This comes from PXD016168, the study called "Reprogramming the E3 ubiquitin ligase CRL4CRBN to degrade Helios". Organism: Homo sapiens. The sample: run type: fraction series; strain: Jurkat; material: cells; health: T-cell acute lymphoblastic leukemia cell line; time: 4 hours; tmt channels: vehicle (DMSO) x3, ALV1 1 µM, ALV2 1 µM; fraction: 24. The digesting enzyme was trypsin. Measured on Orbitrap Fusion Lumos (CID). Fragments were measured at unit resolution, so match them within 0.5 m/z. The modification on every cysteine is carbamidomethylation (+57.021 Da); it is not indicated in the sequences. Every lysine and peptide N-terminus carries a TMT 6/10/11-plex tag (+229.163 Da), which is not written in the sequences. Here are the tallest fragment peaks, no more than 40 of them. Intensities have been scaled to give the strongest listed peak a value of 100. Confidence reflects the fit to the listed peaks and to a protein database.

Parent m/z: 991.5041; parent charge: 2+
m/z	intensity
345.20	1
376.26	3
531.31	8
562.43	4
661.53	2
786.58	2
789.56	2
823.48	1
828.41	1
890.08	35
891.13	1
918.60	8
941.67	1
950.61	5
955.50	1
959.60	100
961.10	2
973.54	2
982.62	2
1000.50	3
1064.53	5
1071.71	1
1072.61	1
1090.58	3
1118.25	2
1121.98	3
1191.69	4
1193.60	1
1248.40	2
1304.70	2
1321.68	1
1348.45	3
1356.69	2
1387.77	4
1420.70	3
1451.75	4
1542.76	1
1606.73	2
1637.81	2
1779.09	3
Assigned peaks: [(376.26, "y1 +K"), (562.43, "y2 +W"), (661.53, "y3 +V"), (789.56, "y4 +Q"), (918.60, "y5 +E"), (1090.58, "y7 +GD"), (1191.69, "y8 +T"), (1451.75, "y10 +M[Oxidation]L"), (345.20, "b1 +D"), (531.31, "b3 +AD"), (1064.53, "b8"), (1193.60, "b9 +E"), (1321.68, "b10 +Q"), (1420.70, "b11 +V"), (1606.73, "b12 +W"), (1072.61, "y7-H2O")]
Likeliest peptide: DADM[Oxidation]LTGDEQVWK - near certain, 99%
Molecular formula: C80[13C]8H138N18[15N]2O29S
Calculated monoisotopic mass: 1980.9868 Da
Precursor mass error: +3.4 ppm
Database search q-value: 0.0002
Species: Homo sapiens
Observed mass: 1980.994 Da
Residues the ladder does not order: A2-D3, M4-L5, G7-D8